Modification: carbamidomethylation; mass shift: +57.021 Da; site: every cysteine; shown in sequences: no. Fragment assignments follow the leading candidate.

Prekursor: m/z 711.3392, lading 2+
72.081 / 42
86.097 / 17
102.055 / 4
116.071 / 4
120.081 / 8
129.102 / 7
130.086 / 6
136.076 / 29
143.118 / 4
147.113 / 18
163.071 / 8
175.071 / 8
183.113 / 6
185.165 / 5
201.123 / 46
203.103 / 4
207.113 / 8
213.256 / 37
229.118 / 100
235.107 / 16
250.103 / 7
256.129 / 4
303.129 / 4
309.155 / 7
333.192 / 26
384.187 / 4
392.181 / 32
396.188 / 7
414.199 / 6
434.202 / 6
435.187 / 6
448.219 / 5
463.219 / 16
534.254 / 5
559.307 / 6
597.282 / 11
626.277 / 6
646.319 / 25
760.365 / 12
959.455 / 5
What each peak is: 147.113 [y1 +K]; 333.192 [y2 +W]; 448.219 [y3 +D]; 646.319 [y5 +PT]; 760.365 [y6 +N]; 959.455 [y8 +AQ]; 597.282 [y10 2+ +YA]; 229.118 [b2 +VE]; 392.181 [b3 +Y]; 463.219 [b4 +A]; 534.254 [b5 +A]; 129.102 [y1-H2O]; 130.086 [y1-NH3]; 201.123 [a2]; 207.113 [int(YA-CO)]; 235.107 [int(YA)]; 434.202 [int(YAAQ)]; 435.187 [int(EYAA)]; 72.081 [imm V]; 102.055 [imm E]; 136.076 [imm Y]
Leading candidate: VEYAAQNPTDWK 99%
Error: +1.1 ppm | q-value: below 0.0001 | Measured neutral mass: 1420.664 Da

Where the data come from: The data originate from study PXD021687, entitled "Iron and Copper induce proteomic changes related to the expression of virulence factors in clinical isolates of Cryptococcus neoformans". Source organism: Cryptococcus neoformans VNI. The peptides result from digestion with trypsin. Spectra from Q Exactive HF.